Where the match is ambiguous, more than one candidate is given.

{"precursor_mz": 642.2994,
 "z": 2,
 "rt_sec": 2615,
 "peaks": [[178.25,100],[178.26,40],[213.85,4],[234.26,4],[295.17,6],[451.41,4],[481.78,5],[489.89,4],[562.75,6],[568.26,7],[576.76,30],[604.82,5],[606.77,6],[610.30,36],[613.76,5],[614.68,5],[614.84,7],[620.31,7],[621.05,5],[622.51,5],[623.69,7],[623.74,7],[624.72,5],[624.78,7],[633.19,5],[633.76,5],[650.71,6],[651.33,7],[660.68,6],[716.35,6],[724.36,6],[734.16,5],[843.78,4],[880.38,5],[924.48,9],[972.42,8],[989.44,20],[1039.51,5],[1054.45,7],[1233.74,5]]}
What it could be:
1. M[Oxidation]PDSLRSGEYL: 99%
Calculated mass: 1282.5864 Da
Error: -1.6 ppm
Matched intensity: 31%
Bonds covered: 6 of 10
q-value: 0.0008
Protein: Protein ELYS (AHCTF1, Q8WYP5)
Organism: Homo sapiens
Observed mass: 1282.584 Da
Residues whose order the peaks leave open: M1-P2, S4-L5, S7-E9
Identified fragments: prec-CH4SO^2+ (610.30), b(10)^2+ (576.76), b(9) (989.44), y(8) (924.48), b(9)-NH3 (972.42), y(5) (568.26), y(6) (724.36), y(2) (295.17), b(6) (716.35), y(9) (1039.51)

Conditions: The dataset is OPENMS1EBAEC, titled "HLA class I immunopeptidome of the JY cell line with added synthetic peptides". Taxon: Homo sapiens. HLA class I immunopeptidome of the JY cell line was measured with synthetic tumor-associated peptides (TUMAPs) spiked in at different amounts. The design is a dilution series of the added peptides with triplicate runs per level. Sample conditions: strain: JY cell line. The experiment did not involve protease digestion of the sample. Fragmentation was carried out by CID.